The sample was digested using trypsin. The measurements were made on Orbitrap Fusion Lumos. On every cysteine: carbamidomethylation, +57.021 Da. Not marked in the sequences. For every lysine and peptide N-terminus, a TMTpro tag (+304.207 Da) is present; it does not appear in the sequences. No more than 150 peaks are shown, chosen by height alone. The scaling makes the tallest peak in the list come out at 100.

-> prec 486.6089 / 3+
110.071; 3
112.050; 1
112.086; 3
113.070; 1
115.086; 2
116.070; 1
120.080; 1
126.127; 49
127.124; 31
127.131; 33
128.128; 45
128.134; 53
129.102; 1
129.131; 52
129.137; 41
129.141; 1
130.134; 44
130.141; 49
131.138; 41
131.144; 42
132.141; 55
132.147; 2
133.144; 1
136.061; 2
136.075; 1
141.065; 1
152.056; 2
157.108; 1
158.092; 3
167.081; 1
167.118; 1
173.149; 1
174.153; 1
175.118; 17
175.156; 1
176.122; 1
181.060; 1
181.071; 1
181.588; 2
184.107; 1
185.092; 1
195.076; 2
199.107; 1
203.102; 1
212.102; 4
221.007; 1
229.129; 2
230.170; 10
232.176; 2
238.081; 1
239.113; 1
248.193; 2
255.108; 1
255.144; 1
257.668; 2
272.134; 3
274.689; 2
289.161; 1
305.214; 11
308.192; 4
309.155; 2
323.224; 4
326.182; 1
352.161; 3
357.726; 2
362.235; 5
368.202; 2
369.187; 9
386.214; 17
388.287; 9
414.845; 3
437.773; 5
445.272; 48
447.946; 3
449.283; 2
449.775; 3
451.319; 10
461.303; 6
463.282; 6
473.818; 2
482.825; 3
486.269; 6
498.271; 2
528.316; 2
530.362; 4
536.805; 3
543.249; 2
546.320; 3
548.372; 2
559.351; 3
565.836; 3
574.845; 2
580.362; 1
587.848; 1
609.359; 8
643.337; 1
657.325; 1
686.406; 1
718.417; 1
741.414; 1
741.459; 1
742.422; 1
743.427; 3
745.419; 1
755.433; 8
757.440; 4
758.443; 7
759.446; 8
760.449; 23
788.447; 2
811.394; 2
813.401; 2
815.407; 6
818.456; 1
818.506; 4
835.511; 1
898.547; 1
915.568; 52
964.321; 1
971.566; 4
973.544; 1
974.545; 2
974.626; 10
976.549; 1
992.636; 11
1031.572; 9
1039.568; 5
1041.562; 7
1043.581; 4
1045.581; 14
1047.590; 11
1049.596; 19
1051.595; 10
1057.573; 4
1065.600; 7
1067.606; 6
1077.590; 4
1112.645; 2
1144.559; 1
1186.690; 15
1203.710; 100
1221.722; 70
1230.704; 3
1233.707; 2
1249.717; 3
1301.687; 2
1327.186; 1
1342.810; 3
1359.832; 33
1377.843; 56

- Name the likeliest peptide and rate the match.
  {"GT(ph)PKPNR": 0.99}

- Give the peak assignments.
  Imm-R-NH3 at 112.09; tag reporter at 126.13; tag reporter at 127.12; tag reporter at 127.13; tag reporter at 128.13; tag reporter at 128.13; tag reporter at 129.13; tag reporter at 129.14; tag reporter at 129.14; tag reporter at 130.13; tag reporter at 130.14; tag reporter at 131.14; tag reporter at 131.14; tag reporter at 132.14; tag reporter at 132.15; tag reporter at 133.14; y1-H2O at 157.11; y1-NH3 at 158.09; y1 at 175.12; y1 M+1 at 176.12; y2-NH3 at 272.13; y2 at 289.16; whole tag at 305.21; b1 at 362.24; y3-H2O at 368.20; y3-NH3 at 369.19; y3 at 386.21; b2-H3PO4 at 445.27; y5-NH3 2+ at 449.78; b4 2+ at 536.81; b2 at 543.25; internal-PKPN at 741.46; y5-NH3 at 898.55; y5 at 915.57; b4-H3PO4 at 974.63

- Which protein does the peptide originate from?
  Spastin (Spast, Q9QYY8), residues 289 to 295.

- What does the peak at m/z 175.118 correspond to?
  The annotation at m/z 175.118 is y1, which stands for the last residue (R), charge 1+.